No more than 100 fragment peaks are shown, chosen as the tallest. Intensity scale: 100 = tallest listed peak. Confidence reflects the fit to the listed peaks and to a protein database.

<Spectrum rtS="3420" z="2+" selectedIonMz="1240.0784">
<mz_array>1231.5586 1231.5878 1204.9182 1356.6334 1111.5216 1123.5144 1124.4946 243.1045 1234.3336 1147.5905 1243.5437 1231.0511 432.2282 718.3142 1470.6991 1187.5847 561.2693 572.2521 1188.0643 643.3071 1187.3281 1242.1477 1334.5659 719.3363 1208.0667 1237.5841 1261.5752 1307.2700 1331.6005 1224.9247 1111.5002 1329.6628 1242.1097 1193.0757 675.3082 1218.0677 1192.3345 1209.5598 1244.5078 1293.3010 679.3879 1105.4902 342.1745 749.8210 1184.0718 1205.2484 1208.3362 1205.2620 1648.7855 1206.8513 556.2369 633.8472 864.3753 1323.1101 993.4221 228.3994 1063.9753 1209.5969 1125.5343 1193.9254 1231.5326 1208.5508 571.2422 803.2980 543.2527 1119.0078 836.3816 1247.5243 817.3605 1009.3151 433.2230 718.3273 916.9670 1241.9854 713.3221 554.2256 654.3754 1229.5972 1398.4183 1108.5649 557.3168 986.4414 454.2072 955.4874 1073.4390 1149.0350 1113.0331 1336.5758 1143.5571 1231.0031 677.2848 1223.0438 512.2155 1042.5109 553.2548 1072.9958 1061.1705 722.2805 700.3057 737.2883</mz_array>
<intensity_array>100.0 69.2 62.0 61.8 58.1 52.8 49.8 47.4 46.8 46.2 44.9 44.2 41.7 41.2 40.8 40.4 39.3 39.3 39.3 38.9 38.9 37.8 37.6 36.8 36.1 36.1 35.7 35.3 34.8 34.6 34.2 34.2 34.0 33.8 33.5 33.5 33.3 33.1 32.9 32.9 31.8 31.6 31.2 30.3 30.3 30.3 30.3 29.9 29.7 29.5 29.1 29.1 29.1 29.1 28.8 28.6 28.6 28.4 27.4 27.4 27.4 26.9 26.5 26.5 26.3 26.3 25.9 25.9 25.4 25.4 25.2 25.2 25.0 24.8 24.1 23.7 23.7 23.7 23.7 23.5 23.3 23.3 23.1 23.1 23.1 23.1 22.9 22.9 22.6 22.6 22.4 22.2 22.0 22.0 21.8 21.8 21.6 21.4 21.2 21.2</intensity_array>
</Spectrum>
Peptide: EQQNAFYEILNM[Oxidation]PN[Ammonia-loss]LNEEQR
Est. probability: 20%
Lower-ranked matches: EQQNAFYEILN[Ammonia-loss]M[Oxidation]PNLNEEQR 15%
Annotated peaks for the leading candidate:
432.2282 y3
543.2527 y4-H2O
554.2256 b5-NH3
561.2693 y4
571.2422 b5
675.3082 y5
700.3057 b6-H2O
718.3142 b6
864.3753 b7-NH3
993.4221 b8-NH3
1105.4902 b9-H2O
1111.5002 y9-H2O
1111.5216 y18^2+
1123.5144 b9
1208.0667 p-CH4SO^2+
1231.0511 p-H2O^2+
1231.5586 p-NH3^2+
1243.5437 y10
1356.6334 y11

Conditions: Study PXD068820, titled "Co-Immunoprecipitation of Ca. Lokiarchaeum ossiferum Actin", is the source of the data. The sample under study is from Candidatus Lokiarchaeum ossiferum. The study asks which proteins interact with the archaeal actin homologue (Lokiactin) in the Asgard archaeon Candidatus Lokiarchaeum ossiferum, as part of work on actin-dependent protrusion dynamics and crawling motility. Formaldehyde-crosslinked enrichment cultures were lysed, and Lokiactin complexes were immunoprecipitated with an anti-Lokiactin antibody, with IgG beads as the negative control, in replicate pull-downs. Sample conditions: material: formaldehyde-crosslinked cell lysate; treatment: IgG beads (control); extract: immunoprecipitation, on-bead digest. Proteolytic enzyme: trypsin. Instrument of acquisition: timsTOF HT.